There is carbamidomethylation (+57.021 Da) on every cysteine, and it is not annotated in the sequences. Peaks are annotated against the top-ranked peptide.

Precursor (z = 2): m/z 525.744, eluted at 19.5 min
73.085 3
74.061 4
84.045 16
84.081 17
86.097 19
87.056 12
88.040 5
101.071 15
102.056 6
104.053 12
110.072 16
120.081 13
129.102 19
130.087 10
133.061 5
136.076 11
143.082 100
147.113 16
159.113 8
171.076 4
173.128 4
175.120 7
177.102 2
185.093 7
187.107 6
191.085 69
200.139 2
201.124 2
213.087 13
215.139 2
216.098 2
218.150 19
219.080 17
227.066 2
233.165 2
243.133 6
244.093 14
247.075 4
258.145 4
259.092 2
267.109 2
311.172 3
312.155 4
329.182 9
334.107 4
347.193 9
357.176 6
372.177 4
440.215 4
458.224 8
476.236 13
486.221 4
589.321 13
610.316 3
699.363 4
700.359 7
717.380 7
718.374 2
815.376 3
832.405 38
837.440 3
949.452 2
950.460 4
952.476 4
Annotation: imm E-H2O at 84.045; imm K-NH3 at 84.081; imm L/I at 86.097; imm D at 88.040; imm Q at 101.071; imm E at 102.056; imm M at 104.053; y1-H2O at 129.102; y1-NH3 at 130.087; y1 at 147.113; a2 at 191.085; y2-H2O at 200.139; y2-NH3 at 201.124; int(LE-CO) at 215.139; int(DQ-CO) at 216.098; y2 at 218.150; b2 at 219.080; int(LE) at 243.133; int(DQ) at 244.093; int(MD) at 247.075; int(EE) at 259.092; y3-H2O at 329.182; b3 at 334.107; y3 at 347.193; int(DQL) at 357.176; int(LEE) at 372.177; y4-H2O at 458.224; y4 at 476.236; int(DQLE) at 486.221; y5 at 589.321; y6-H2O at 699.363; y6-NH3 at 700.359; y6 at 717.380; y7-NH3 at 815.376; y7 at 832.405
Assignment: SMDQLEEAK
Assignment confidence: confident
Modified residues: none | Elemental formula: C42H71N11O18S | Theoretical neutral mass: 1049.4699 Da | Explained intensity: 62% | Cleavages seen: 7 of 8 | Stretches of unproven order: S1-M2

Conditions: For digestion, trypsin was used. Acquired with HCD fragmentation.